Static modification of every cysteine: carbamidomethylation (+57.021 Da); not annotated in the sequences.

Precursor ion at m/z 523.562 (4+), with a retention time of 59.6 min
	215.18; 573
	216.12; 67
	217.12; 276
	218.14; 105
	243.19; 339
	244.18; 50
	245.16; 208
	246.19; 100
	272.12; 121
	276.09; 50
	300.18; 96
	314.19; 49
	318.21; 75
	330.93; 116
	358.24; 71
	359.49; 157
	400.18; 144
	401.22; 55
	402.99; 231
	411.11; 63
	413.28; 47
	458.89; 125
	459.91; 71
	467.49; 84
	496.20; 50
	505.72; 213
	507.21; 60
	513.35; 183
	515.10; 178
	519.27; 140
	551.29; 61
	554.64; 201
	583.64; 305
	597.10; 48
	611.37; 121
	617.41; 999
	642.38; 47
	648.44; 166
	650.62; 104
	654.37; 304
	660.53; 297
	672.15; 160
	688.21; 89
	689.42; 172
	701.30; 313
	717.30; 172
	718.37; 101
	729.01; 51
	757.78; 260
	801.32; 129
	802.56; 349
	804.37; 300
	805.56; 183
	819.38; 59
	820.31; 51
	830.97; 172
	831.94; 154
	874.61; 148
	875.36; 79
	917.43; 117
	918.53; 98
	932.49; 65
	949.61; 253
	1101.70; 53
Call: LETSFITK[Butyryl]ALLSGFLKPR [0.85]
Modified residues: butyrylation on K8
Intensity explained: 61%
Cleavages seen: 14 of 17
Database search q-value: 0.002
Protein's organism: Bacillus subtilis
Measured neutral mass: 2090.219 Da
Order not shown by the fragments: L1-E2, A9-L10, P17-R18
Peak assignments: {"617.41": "y16^3", "215.18": "a2", "243.19": "b2", "701.30": "y12^2", "583.64": "y15^3", "804.37": "y7", "660.53": "y5", "757.78": "y13^2", "402.99": "y7^2", "505.72": "y13^3", "554.64": "y14^3", "513.35": "y4", "805.56": "y7 iso1", "830.97": "y14^2", "717.30": "y6", "359.49": "y6^2", "874.61": "y15^2", "400.18": "y3", "519.27": "precursor-18^4", "272.12": "y2", "917.43": "y8", "330.93": "y5^2", "650.62": "y11^2", "718.37": "y6 iso1", "688.21": "b12^2", "551.29": "y10^2", "401.22": "y3 iso1", "1101.70": "y10", "642.38": "y5-18", "413.28": "b4-18"}

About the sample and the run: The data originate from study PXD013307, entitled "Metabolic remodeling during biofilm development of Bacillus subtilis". The sample under study is from Bacillus subtilis subsp. subtilis NCIB 3610 = ATCC 6051 = DSM 10. Sample conditions: strain: NCIB 3610; material: pellicle biofilm cells; time: 28 h. Digestion enzyme: trypsin. The technique used to fragment the peptides was HCD. MS2 resolution: low (0.5 m/z tolerance).